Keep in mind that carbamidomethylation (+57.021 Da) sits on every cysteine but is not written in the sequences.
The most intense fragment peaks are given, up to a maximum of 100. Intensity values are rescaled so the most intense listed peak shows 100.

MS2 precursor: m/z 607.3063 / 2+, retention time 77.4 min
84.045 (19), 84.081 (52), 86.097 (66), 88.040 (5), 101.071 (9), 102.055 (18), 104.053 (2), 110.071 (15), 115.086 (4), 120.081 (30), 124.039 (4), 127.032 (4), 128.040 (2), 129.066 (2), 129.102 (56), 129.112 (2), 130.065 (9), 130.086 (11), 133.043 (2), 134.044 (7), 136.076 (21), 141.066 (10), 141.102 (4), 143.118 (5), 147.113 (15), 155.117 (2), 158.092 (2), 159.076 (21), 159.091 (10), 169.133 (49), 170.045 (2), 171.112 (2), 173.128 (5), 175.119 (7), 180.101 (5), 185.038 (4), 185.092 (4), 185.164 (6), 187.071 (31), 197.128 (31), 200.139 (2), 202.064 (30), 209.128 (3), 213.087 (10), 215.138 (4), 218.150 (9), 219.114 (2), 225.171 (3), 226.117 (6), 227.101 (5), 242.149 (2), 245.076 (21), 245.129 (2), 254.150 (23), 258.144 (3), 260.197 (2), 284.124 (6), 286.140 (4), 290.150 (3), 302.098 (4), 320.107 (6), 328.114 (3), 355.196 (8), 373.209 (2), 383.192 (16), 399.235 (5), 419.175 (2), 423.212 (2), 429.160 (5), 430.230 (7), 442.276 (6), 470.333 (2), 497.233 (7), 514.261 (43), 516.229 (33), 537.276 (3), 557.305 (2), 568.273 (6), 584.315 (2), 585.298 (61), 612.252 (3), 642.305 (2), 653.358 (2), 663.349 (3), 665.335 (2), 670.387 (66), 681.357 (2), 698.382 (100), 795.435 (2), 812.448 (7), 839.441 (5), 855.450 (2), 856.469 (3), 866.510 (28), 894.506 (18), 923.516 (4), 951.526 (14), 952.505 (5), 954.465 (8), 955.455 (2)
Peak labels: imm E-H2O at 84.045; imm L/I at 86.097; imm D at 88.040; imm E at 102.055; a1 at 129.112; y1 at 134.044; y2-H2O at 245.076; internal PVG at 254.150; internal VGE at 286.140; y3-H2O at 302.098; y3 at 320.107; internal PVGE at 383.192; b3 at 399.235; y4 at 419.175; b4-NH3 at 497.233; b4 at 514.261; y5 at 516.229; a5 at 557.305; b5-NH3 at 568.273; b5 at 585.298; a6 at 670.387; b6-NH3 at 681.357; b6 at 698.382; b7 at 795.435; a8 at 866.510; b8 at 894.506; b9 at 951.526
Rank 1: RLEDAIPVGED (very strong)
Modified residues: none | Theoretical neutral mass: 1212.5986 Da | Precursor mass error: -0.5 ppm | Share of listed intensity explained: 48% | Bonds covered: 8 of 10 | Protein's organism: Mytilus edulis

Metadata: The sample analysed here came from Mytilus edulis. Sample details: material: digestive gland mitochondria; extract: phosphoprotein enrichment; treatment: hypoxia-reoxygenation (10 min anoxia, 15 min reoxygenation). Protein cleavage by trypsin. Mass spectrometer used: Q Exactive.